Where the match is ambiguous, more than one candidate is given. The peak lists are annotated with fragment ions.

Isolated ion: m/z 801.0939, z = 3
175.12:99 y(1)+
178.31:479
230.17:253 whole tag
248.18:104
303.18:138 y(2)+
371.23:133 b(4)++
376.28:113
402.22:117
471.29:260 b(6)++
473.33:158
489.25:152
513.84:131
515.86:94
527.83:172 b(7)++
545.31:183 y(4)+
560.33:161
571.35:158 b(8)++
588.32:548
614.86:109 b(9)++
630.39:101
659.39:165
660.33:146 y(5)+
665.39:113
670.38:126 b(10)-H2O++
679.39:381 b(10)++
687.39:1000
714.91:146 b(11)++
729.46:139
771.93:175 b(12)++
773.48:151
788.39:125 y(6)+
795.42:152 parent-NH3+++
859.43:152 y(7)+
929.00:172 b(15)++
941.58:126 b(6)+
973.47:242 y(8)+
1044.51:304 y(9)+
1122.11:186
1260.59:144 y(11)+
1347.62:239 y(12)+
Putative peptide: (tmt)-RLNQLSISSEANAQDIEQR
Confidence: very strong
Theoretical neutral mass: 2400.2560 Da
Share of listed intensity explained: 51%
Precursor neutral mass: 2400.260 Da
Residues whose order the peaks leave open: R1-Q4, L5-S6, I16-E17

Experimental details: Species sampled: Arabidopsis thaliana. Sample conditions: strain: Col-4; material: seedlings; genotype: wild type; medium: half-strength Murashige and Skoog, 1% sucrose, agar; fraction: 5. The peptides result from digestion with trypsin. Setup: Orbitrap Fusion Lumos, HCD.